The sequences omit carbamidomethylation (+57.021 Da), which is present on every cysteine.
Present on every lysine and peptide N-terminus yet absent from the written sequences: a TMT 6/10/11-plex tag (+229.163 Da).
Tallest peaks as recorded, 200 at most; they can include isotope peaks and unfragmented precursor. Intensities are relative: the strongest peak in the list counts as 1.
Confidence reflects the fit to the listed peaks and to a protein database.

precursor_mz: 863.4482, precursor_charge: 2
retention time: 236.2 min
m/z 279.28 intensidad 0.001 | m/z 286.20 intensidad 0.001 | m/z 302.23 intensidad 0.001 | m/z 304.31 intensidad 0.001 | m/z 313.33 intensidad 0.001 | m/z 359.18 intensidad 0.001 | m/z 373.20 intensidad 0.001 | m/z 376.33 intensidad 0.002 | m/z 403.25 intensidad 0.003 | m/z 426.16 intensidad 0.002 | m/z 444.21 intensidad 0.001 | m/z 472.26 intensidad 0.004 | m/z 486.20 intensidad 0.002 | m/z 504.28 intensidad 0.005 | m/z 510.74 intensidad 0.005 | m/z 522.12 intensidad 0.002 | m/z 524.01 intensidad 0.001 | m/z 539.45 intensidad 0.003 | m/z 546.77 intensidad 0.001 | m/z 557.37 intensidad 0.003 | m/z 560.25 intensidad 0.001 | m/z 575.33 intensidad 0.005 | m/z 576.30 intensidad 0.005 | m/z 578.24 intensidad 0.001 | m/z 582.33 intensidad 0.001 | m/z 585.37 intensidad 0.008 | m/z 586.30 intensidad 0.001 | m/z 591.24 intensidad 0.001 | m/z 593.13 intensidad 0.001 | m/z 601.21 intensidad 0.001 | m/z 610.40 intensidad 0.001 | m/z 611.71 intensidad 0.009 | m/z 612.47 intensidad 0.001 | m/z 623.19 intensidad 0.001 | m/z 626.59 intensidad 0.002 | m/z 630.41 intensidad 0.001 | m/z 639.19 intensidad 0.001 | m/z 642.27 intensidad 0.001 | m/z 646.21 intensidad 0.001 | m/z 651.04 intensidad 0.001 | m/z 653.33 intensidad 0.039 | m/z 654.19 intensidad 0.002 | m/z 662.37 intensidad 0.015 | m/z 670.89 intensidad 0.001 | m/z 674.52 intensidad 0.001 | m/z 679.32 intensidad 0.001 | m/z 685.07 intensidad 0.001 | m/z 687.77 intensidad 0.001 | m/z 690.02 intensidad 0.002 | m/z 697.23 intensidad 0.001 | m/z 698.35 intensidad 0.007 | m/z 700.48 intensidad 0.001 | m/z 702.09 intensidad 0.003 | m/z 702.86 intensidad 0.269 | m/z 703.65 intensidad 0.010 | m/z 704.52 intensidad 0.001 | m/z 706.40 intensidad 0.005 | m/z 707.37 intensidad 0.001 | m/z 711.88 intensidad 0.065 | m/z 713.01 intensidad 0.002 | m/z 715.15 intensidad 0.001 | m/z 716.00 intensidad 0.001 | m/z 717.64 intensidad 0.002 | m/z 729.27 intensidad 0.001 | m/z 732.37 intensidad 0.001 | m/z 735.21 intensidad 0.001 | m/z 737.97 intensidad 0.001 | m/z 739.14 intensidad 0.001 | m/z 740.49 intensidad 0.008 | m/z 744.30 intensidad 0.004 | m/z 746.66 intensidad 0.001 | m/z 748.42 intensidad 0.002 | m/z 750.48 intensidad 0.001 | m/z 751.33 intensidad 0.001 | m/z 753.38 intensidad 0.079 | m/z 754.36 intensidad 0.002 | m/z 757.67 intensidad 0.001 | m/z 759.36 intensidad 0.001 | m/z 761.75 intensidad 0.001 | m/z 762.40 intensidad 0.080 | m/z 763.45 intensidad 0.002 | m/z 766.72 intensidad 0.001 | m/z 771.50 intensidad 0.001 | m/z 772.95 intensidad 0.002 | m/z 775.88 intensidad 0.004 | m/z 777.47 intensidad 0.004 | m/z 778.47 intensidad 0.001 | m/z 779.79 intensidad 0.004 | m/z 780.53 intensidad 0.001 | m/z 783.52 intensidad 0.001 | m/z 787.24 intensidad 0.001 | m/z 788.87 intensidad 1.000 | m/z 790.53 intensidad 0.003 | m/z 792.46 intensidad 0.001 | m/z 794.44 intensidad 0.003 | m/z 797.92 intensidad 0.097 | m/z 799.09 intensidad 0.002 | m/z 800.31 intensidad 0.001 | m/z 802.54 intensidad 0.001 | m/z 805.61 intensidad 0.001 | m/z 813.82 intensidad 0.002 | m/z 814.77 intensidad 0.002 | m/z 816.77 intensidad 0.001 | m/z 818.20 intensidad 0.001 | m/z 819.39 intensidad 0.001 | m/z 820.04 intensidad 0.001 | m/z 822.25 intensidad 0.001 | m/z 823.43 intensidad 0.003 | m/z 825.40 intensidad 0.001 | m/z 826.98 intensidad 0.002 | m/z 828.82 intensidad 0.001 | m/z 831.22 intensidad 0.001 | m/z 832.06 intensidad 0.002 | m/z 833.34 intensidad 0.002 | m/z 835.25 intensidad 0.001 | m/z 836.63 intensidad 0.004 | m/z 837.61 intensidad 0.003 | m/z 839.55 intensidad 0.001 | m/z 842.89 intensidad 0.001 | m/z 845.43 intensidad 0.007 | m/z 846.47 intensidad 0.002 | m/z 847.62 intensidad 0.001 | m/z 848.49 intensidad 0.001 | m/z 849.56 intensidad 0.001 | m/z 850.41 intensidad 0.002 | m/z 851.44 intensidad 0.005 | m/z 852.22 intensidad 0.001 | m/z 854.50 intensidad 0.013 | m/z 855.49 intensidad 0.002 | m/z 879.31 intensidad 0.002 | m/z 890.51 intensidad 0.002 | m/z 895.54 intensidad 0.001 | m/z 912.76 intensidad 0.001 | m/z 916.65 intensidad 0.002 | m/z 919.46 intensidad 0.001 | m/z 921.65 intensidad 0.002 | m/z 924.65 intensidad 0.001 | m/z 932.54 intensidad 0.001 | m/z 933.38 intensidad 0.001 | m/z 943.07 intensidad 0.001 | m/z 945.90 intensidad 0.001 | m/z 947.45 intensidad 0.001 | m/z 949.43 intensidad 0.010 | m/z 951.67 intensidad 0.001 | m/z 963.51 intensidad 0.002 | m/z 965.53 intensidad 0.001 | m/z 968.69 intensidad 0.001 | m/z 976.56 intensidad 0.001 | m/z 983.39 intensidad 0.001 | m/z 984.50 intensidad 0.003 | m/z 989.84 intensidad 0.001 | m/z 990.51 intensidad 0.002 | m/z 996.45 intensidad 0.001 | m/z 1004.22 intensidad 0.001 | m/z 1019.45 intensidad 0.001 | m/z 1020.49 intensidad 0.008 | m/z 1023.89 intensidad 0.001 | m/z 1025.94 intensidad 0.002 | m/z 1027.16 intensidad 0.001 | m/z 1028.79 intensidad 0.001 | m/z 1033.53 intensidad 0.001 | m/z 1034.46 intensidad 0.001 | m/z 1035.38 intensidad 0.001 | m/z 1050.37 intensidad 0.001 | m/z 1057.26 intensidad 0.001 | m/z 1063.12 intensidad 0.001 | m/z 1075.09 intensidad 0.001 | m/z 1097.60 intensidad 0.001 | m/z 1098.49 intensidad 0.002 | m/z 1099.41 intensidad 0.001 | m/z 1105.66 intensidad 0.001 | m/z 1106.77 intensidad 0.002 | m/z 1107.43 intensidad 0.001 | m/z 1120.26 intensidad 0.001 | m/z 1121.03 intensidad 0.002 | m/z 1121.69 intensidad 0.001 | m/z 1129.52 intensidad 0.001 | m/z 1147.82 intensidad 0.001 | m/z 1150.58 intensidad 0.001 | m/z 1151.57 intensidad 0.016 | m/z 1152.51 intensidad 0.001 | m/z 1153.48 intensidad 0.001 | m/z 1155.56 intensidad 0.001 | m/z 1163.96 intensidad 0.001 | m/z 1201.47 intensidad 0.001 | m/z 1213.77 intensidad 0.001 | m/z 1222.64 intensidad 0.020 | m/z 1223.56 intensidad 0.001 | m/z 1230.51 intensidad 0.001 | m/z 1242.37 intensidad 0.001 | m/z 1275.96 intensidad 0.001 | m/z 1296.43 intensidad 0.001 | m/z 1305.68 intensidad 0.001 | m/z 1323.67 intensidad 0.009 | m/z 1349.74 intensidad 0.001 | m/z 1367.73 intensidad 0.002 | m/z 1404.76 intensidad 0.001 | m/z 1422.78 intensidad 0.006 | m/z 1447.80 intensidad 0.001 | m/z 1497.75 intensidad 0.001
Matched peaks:
- b11++, 711.88
- b12++ +T, 762.40
- b13++ +A, 797.92
Likeliest peptide: FSNEEIAMATVTAL [weak]
Measured neutral mass: 1724.882 Da

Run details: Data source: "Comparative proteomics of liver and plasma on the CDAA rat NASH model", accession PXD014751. Sampled organism(s): Rattus norvegicus. Sample details: strain: Han Wistar (RjHan:WI); time: 12 weeks on diet; diet: CDAA and CSAA animals mixed in one TMT plex. The protease used was trypsin. These are CID spectra acquired on Orbitrap Fusion Lumos. Fragment masses are of low resolution, good to about 0.5 m/z.